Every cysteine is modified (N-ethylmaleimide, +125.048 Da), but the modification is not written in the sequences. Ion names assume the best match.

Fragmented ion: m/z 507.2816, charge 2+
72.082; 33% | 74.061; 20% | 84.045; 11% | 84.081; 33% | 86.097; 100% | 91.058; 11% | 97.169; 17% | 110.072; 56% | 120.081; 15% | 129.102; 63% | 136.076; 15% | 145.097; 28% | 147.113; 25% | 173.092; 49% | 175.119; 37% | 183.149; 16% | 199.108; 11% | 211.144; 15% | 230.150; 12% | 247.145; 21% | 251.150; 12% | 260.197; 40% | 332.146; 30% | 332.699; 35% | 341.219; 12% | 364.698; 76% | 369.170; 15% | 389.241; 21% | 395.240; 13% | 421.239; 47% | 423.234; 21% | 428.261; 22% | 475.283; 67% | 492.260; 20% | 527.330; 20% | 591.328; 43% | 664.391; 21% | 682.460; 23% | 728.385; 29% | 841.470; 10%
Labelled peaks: 86.097 [L/I immonium]; 364.698 [y6++]; 475.283 [p-CH4SO++]; 110.072 [H immonium]; 173.092 [b2]; 421.239 [y7++]; 591.328 [y5]; 175.119 [y1]; 332.699 [y6-CH4SO++]; 72.082 [V immonium]; 728.385 [y6]; 145.097 [a2]; 428.261 [y4-CH4SO]; 664.391 [y6-CH4SO]; 389.241 [y7-CH4SO++]; 423.234 [b4]; 527.330 [y5-CH4SO]; 492.260 [y4]; 74.061 [a1]; 395.240 [a4]; 251.150 [internal LH]; 841.470 [y7]
Candidate sequences:
#1 TALHVM[Oxidation]VAR (prob. 99%)
Formula: C43H76N14O12S
Monoisotopic mass: 1012.5488 Da
Matched intensity: 67%
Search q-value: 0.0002
Observed mass: 1012.549 Da

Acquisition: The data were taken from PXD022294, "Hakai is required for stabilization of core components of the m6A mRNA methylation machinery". In terms of species, the sample is from Drosophila melanogaster. Sample conditions: strain: S2R+; material: cells; genotype: control knockdown (lacZ dsRNA). Proteins were subjected to digestion with trypsin. The instrument was Q Exactive Plus, and the fragmentation method was HCD.